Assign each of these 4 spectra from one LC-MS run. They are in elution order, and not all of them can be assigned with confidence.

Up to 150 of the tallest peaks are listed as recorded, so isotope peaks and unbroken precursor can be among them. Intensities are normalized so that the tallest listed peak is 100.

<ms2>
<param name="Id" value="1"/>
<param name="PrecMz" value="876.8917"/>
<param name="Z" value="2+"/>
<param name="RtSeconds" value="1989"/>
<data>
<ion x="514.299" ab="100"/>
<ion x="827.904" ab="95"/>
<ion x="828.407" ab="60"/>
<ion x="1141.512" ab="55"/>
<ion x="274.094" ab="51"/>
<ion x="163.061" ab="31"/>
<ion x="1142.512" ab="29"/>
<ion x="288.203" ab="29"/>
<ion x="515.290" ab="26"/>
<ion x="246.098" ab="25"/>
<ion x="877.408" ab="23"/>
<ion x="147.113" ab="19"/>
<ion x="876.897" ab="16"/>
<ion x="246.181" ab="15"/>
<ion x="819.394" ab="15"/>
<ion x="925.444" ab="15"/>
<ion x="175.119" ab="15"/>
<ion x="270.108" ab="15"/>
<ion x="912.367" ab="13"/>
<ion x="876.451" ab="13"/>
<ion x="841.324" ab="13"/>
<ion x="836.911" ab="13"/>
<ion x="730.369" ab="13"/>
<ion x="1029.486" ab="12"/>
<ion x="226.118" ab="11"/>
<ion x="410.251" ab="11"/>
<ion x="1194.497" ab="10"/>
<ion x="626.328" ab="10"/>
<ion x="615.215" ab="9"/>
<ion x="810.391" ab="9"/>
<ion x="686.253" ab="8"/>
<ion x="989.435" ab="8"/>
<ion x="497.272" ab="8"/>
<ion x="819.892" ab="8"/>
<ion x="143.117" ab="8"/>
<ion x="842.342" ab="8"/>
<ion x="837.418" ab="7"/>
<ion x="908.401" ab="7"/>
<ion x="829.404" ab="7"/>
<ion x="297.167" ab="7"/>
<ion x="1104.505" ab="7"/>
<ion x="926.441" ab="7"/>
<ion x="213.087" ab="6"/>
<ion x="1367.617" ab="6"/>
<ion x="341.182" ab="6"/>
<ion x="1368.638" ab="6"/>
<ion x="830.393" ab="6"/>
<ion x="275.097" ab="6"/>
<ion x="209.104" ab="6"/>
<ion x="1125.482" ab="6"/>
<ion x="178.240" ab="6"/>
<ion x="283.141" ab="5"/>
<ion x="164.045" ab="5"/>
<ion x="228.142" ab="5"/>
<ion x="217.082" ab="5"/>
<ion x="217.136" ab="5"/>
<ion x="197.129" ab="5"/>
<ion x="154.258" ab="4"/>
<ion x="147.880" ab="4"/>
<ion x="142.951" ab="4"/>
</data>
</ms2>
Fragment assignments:
* 175.119 = y1 +R
* 288.203 = y2 +L
* 514.299 = y4 +PE
* 730.369 = y6 +TD
* 1029.486 = y9 +PSD
* 228.142 = b2 +RA
* 908.401 = b8
* 497.272 = y4-NH3
* 297.167 = b3-H3PO4
* 410.251 = b4-H3PO4
* 626.328 = b6-H3PO4
* 925.444 = b9-H3PO4
* 1141.512 = b11-H3PO4
* 1367.617 = b13-H3PO4
* 827.904 = prec-H3PO4++
* 876.897 = prec++
* 213.087 = int(DP)
* 217.082 = int(SE)
* 828.407 = prec-H3PO4++ 13C
* 926.441 = b9-H3PO4 13C
* 1142.512 = b11-H3PO4 13C
Call: RAS(ph)ISEPSDTDPELR, probable; RASIS(ph)EPSDTDPELR, unlikely
The site of the modification is ambiguous.
Modified residues: phosphorylation on S3 | Formula: C68H114N21O31P | Organism: Mus musculus | Order not fixed by the main ion series: R1-A2, S3-E6, P7-S8, T10-D11, P12-E13

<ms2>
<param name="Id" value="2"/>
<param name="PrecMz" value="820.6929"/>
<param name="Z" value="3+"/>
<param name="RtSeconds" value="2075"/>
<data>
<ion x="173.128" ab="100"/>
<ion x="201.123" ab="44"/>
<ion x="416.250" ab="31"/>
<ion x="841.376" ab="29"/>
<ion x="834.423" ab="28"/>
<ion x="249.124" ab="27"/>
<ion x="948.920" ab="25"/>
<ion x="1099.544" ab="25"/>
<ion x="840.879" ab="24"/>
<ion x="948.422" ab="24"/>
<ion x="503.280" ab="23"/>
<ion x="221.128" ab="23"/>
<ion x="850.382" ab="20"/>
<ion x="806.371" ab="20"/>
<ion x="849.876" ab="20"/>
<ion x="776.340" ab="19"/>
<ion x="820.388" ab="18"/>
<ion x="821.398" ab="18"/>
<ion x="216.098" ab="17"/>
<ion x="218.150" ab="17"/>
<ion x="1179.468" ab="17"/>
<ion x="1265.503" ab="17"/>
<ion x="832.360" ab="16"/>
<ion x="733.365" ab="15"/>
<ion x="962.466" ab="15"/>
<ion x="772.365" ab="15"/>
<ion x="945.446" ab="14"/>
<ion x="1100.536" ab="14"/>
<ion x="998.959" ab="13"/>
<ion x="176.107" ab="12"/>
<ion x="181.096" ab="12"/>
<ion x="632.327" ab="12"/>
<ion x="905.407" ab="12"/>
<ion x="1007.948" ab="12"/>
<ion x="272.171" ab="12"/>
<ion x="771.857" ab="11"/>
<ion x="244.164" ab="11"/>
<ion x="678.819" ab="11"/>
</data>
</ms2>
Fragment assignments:
* 218.150 = y2 +AK
* 416.250 = y4 +PT
* 503.280 = y5 +S
* 632.327 = y6 +E
* 733.365 = y7 +T
* 834.423 = y8 +T
* 962.466 = y9 +Q
* 1099.544 = y10 +H
* 678.819 = y13++ +GEA
* 771.857 = y15++ +GE
* 201.123 = b2 +SL
* 945.446 = y9-NH3
* 806.371 = y16-H3PO4++
* 849.876 = y17-H3PO4++
* 1007.948 = y20-H3PO4++
* 173.128 = a2
* 216.098 = int(SQ)
* 221.128 = int(FT-CO)
* 249.124 = int(FT)
* 772.365 = y15++ 13C
* 850.382 = y17-H3PO4++ 13C
Call: SLFTSQSS(ph)GEGEAHQTTESPTAK, likely; SLFTSQS(ph)SGEGEAHQTTESPTAK, unlikely; SLFTS(ph)QSSGEGEAHQTTESPTAK, unlikely
The site of the modification is ambiguous.
Organism: Mus musculus

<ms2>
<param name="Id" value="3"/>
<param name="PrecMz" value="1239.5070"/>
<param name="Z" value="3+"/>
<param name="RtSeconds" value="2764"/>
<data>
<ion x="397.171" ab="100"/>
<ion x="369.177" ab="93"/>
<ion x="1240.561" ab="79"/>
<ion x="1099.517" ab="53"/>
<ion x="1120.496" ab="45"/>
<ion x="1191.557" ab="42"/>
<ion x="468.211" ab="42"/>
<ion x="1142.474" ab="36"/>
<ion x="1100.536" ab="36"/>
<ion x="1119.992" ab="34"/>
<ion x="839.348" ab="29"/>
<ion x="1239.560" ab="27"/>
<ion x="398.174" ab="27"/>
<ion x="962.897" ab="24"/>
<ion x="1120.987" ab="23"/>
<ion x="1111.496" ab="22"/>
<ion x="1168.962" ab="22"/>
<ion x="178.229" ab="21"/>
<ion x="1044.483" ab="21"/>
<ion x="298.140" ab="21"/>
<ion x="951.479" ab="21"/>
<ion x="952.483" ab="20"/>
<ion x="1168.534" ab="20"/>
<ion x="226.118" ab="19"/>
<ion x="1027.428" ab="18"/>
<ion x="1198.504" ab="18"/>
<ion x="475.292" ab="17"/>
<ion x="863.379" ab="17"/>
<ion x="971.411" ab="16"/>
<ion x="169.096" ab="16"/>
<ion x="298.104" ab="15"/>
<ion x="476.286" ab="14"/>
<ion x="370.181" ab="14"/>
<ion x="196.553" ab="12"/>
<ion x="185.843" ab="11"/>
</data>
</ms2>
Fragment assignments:
* 475.292 = y4
* 1168.962 = y20++
* 298.104 = b3 +(pyro)-QAD
* 397.171 = b4 +V
* 468.211 = b5 +A
* 839.348 = b8 +DQQ
* 1099.517 = y10-H3PO4
* 962.897 = y17-H3PO4++
* 369.177 = a4
* 298.140 = int(PAE)
* 370.181 = a4 13C
* 398.174 = b4 13C
Call: (pyro)-QADVADQQTTELPAENGETENQS(ph)PAS(ph)EEEKEAK, likely; (pyro)-QADVADQQTTELPAENGET(ph)ENQSPAS(ph)EEEKEAK, unlikely
The site of the modification is ambiguous.

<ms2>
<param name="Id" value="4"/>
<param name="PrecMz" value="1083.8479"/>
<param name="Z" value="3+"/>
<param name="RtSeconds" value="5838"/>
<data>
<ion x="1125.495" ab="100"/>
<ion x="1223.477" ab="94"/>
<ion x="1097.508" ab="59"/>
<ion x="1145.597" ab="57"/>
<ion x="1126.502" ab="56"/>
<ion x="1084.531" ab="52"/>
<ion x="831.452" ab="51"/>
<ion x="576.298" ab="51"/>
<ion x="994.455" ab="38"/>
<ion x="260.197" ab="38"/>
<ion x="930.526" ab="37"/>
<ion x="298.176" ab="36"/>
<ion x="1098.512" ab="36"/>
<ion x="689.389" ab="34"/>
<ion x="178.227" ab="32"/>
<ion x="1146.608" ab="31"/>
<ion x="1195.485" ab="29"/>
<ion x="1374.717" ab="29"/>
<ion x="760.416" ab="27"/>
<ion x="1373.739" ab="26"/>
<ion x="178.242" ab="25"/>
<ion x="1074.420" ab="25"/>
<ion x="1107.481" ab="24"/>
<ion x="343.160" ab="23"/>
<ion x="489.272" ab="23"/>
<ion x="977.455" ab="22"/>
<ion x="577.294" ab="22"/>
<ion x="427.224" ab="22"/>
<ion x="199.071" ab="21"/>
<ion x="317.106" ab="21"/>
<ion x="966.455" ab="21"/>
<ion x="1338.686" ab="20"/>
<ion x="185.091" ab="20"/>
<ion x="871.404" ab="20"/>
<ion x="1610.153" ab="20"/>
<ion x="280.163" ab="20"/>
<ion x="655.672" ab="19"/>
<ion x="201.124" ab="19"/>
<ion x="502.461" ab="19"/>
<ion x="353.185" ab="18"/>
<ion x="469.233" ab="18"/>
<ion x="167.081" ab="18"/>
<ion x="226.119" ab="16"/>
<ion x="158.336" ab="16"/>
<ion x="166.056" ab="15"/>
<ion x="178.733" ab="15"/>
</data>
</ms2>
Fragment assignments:
* 260.197 = y2 +LK
* 489.272 = y4 +ND
* 576.298 = y5 +S
* 689.389 = y6 +I
* 760.416 = y7 +A
* 831.452 = y8 +A
* 930.526 = y9 +V
* 1145.597 = y11 +SQ
* 1373.739 = y13 +DL
* 1223.477 = b11
* 994.455 = b10-H3PO4
* 1074.420 = b10-H2O
* 1125.495 = b11-H3PO4
* 1195.485 = a11
* 167.081 = int(PS-H2O)
* 185.091 = int(PS)
* 201.124 = int(SL)
* 280.163 = int(PSL-H2O)
* 298.176 = int(PSL)
* 343.160 = int(NLD)
* 1126.502 = b11-H3PO4 13C
* 1146.608 = y11 13C
Call: RSYSSSSGS(ph)LMPSLENLDLSQVAAISNDLK, unlikely; RSYSSSS(ph)GSLMPSLENLDLSQVAAISNDLK, unlikely; RSYSSS(ph)SGSLMPSLENLDLSQVAAISNDLK, unlikely; RSYSS(ph)SSGSLMPSLENLDLSQVAAISNDLK, unlikely
The site of the modification is ambiguous.

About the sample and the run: The sample was sourced from Mus musculus. Recorded for this sample: strain: C57; material: sensorimotor cortex homogenate; treatment: alpha-synuclein preformed fibrils; time: 3 months post-injection; extract: phosphopeptide enrichment (PolyMAC). Digest: trypsin. Instrument: Orbitrap Fusion Lumos, HCD.